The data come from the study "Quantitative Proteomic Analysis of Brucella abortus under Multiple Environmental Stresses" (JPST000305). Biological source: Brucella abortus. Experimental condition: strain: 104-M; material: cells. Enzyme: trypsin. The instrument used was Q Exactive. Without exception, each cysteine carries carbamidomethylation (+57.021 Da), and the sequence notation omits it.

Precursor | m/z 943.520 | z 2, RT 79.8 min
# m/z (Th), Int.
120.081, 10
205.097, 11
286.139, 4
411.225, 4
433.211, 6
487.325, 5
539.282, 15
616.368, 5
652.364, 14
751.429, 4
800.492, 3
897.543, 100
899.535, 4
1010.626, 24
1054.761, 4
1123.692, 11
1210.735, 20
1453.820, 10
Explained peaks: 487.325 y4 | 616.368 y5 +E | 800.492 y7 +AL | 897.543 y8 +P | 1010.626 y9 +I | 1123.692 y10 +L | 1210.735 y11 +S | 1453.820 y14 +GGE | 205.097 b2 +FG | 433.211 b4 +LD | 286.139 int. GLD | 411.225 int. PALE | 539.282 int. PALEQ | 652.364 int. PALEQI | 120.081 imm(F)
Candidates, best first:
1. FGLDGGESLIPALEQIVK | 0.99
PTMs: none | Molecular formula: C86H140N20O27 | Calculated monoisotopic mass: 1885.0197 Da | Intensity explained: 95% | Cleavages seen: 9 of 17 | Observed mass: 1885.025 Da | Residues the ladder does not order: F1-G2, L3-D4, G5-E7, A12-L13, Q15-K18